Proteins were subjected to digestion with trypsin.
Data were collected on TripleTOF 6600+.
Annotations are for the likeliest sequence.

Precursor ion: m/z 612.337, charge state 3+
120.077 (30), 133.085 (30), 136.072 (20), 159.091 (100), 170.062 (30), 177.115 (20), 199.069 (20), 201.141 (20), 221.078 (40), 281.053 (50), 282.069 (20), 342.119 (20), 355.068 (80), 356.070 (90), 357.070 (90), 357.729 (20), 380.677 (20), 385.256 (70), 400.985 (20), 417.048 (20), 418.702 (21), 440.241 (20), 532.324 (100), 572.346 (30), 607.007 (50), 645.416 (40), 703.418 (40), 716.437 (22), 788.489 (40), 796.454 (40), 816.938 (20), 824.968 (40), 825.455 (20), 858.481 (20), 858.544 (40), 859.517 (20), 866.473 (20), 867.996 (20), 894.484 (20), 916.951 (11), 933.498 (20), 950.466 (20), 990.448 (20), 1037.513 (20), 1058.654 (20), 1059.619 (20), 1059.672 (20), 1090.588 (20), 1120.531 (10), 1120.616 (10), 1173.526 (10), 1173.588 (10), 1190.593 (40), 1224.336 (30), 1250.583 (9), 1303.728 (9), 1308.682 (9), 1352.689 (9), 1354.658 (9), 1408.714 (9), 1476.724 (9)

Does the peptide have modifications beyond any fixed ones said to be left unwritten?
No modifications to list.

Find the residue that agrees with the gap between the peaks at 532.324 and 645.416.
The residue mass of leucine or isoleucine (L/I) is 113.084, which matches the gap of 113.092.

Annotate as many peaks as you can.
385.26 is y3+ | 532.32 is y4+ | 645.42 is y5+ | 716.44 is y6+ | 1058.65 is y10+ | 703.42 is y13++ | 796.45 is y15++ | 824.97 is y16++ | 1190.59 is b12+ | 159.09 is imm. W

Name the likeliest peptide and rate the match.
WGDAPIHSIAAALFLPR
Match confidence: high
Close rivals: none close

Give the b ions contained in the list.
b12.

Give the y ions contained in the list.
y3, y4, y5, y6, y10, y13, y15 and y16.

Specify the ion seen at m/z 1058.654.
m/z 1058.654 is assigned as y10+, that is, the last 10 residues (SIAAALFLPR), charge 1+.